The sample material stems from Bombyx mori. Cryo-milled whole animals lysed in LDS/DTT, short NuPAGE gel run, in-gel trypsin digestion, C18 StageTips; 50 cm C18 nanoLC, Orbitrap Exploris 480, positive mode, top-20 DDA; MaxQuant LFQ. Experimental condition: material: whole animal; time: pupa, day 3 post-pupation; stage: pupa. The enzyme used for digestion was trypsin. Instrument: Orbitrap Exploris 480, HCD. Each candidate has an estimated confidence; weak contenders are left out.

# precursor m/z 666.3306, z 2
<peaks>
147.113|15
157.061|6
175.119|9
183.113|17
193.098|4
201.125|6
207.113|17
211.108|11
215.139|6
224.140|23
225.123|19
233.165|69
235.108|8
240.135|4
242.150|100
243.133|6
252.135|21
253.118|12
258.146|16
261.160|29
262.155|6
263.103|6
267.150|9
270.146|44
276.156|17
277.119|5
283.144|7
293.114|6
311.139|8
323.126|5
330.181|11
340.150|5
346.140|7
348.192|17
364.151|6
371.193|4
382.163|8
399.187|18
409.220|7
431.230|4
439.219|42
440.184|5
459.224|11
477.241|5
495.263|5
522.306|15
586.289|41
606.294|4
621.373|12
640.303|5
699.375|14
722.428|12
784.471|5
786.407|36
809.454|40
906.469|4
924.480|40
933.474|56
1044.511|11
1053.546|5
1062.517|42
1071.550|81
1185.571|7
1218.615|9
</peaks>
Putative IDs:
1. (ac)-NLEFSIFYEK, moderate
Fragment ions: 147.11 (y1 +K) | 276.16 (y2 +E) | 439.22 (y3 +Y) | 586.29 (y4 +F) | 699.38 (y5 +I) | 786.41 (y6 +S) | 933.47 (y7 +F) | 1062.52 (y8 +E) | 157.06 (b1 +(ac)-N) | 270.15 (b2 +L) | 399.19 (b3 +E) | 258.15 (y2-H2O) | 1044.51 (y8-H2O) | 252.14 (b2-H2O) | 253.12 (b2-NH3) | 382.16 (b3-NH3) | 242.15 (a2) | 371.19 (a3) | 183.11 (internal-SI-H2O) | 201.13 (internal-SI) | 207.11 (internal-FS-CO) | 215.14 (internal-LE-CO) | 225.12 (internal-LE-H2O) | 233.17 (internal-IF-CO) | 235.11 (internal-FS) | 243.13 (internal-LE) | 261.16 (internal-IF) | 277.12 (internal-EF) | 283.14 (internal-FY-CO) | 293.11 (internal-YE) | 311.14 (internal-FY) | 330.18 (internal-FSI-H2O) | 346.14 (internal-EFS-H2O) | 348.19 (internal-FSI) | 364.15 (internal-EFS) | 440.18 (internal-FYE) | 495.26 (internal-FSIF)